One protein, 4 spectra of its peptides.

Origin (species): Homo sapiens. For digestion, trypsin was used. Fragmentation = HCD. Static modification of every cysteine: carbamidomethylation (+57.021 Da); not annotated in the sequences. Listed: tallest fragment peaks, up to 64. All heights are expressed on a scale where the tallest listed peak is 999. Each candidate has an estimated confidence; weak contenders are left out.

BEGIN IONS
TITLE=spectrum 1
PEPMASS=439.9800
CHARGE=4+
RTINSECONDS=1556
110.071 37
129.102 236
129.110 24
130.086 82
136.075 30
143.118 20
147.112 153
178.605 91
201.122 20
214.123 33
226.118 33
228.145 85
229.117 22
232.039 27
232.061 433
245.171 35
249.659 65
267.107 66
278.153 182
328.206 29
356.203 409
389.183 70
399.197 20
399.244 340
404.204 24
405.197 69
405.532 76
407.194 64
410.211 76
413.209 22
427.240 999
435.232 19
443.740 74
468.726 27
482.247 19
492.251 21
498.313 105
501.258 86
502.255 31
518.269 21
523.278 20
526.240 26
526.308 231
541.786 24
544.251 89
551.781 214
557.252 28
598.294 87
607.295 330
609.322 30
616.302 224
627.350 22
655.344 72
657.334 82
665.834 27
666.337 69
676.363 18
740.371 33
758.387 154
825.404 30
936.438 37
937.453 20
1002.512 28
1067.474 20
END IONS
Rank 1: RAQAVETN(+0.98)KTLHEMK - 99%
Peaks accounted for: 147.112 is y1 | 278.153 is y2 | 407.194 is y3 | 544.251 is y4 | 657.334 is y5 | 758.387 is y6 | 443.740 is y7++ | 501.258 is y8++ | 551.781 is y9++ | 616.302 is y10++ | 665.834 is y11++ | 228.145 is b2 | 356.203 is b3 | 178.605 is b3++ | 427.240 is b4 | 214.123 is b4++ | 526.308 is b5 | 655.344 is b6 | 740.371 is b13++ | 129.102 is y1-H2O | 130.086 is y1-NH3 | 389.183 is y3-H2O | 526.240 is y4-H2O | 435.232 is y7-NH3++ | 492.251 is y8-H2O++ | 607.295 is y10-H2O++ | 410.211 is b4-NH3 | 541.786 is b10-H2O++ | 328.206 is a3 | 399.244 is a4 | 498.313 is a5 | 201.122 is internal-VE-CO | 229.117 is internal-VE | 267.107 is internal-HE | 110.071 is imm H

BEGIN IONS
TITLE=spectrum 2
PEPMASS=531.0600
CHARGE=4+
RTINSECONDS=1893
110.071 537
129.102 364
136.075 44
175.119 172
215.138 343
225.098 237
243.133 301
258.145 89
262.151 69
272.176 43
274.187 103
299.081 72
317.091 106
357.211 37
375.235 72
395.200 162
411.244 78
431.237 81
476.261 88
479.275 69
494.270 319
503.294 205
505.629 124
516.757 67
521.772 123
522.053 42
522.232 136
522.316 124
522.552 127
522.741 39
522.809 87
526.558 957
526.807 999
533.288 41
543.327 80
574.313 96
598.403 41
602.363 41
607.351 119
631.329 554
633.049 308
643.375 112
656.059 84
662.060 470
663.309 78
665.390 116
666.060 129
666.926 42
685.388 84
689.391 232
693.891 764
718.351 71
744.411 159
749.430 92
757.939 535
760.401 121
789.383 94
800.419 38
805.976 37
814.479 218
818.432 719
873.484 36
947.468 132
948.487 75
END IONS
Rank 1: HSGLVLKTIRVKAGETQQR - 99%
Peaks accounted for: 175.119 is y1 | 431.237 is y3 | 718.351 is y6 | 789.383 is y7 | 643.375 is y11++ | 693.891 is y12++ | 757.939 is y13++ | 505.629 is y13+++ | 814.479 is y14++ | 543.327 is y14+++ | 633.049 is y17+++ | 662.060 is y18+++ | 225.098 is b2 | 395.200 is b4 | 494.270 is b5 | 607.351 is b6 | 666.926 is b12++ | 685.388 is y12-NH3++ | 749.430 is y13-NH3++ | 805.976 is y14-NH3++ | 476.261 is b5-H2O | 526.558 is precursor-H2O++++ | 526.807 is precursor-NH3++++ | 215.138 is internal-TI | 258.145 is internal-SGL | 357.211 is internal-SGLV | 110.071 is imm H

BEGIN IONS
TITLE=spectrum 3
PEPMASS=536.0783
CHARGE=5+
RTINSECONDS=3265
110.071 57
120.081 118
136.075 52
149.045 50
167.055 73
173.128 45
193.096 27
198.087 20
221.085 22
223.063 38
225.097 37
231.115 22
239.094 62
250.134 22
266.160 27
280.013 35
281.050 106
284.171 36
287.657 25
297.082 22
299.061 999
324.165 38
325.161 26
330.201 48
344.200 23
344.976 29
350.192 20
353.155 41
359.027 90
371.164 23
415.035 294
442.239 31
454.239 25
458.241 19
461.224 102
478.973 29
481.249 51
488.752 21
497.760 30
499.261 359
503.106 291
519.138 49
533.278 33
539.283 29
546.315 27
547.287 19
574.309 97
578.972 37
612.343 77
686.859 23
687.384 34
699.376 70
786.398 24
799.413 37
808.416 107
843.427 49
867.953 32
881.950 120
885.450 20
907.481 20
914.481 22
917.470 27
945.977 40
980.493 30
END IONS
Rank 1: SHVHLIGYSLGAHVSGFAGSSIGGTHK - 99%
Peaks accounted for: 284.171 is y2 | 442.239 is y4 | 499.261 is y5 | 250.134 is y5++ | 612.343 is y6 | 699.376 is y7 | 350.192 is y7++ | 786.398 is y8 | 843.427 is y9 | 885.450 is y19++ | 225.097 is b2 | 324.165 is b3 | 461.224 is b4 | 231.115 is b4++ | 574.309 is b5 | 287.657 is b5++ | 687.384 is b6 | 344.200 is b6++ | 907.481 is b8 | 454.239 is b8++ | 497.760 is b9++ | 686.859 is b13++ | 458.241 is b13+++ | 808.416 is b16++ | 539.283 is b16+++ | 881.950 is b17++ | 917.470 is b18++ | 945.977 is b19++ | 266.160 is y2-H2O | 488.752 is b9-H2O++ | 799.413 is b16-H2O++ | 980.493 is b20-H2O++ | 546.315 is a5 | 353.155 is internal-GGTH | 110.071 is imm H | 120.081 is imm F | 136.075 is imm Y

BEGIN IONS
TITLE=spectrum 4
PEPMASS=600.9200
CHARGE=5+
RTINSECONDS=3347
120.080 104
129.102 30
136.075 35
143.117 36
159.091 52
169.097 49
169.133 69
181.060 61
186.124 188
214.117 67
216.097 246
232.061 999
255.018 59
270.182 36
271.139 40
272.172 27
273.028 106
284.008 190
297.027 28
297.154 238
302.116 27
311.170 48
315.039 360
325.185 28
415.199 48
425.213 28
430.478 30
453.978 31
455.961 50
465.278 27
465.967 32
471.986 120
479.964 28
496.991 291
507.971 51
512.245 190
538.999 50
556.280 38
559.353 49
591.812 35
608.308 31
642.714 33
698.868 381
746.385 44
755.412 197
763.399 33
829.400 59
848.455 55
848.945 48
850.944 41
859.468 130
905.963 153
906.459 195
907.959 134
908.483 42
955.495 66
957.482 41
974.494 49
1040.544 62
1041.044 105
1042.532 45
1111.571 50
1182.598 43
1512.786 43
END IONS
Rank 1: SQPAQPVNVGLVDWITLAHDHYTIAVR - 99%
Peaks accounted for: 559.353 is y5 | 859.468 is y7 | 974.494 is y8 | 1111.571 is y9 | 556.280 is y9++ | 1182.598 is y10 | 591.812 is y10++ | 698.868 is y12++ | 755.412 is y13++ | 848.455 is y14++ | 905.963 is y15++ | 955.495 is y16++ | 1040.544 is y18++ | 216.097 is b2 | 512.245 is b5 | 957.482 is y8-NH3 | 270.182 is internal-VGL | 271.139 is internal-NVG | 297.154 is internal-QPA | 311.170 is internal-PVN | 325.185 is internal-QPV | 415.199 is internal-DWI | 425.213 is internal-QPAQ | 136.075 is imm Y | 159.091 is imm W | 906.459 is y15++ 13C | 1041.044 is y18++ 13C

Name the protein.
Hepatic triacylglycerol lipase (LIPC, P11150).

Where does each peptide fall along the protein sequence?
RAQAVETNKTLHEMK (35-49), SQPAQPVNVGLVDWITLAHDHYTIAVR (109-135), SHVHLIGYSLGAHVSGFAGSSIGGTHK (160-186), HSGLVLKTIRVKAGETQQR (445-463).

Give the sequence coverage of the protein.
covered=88; length=499 residues; coverage=18%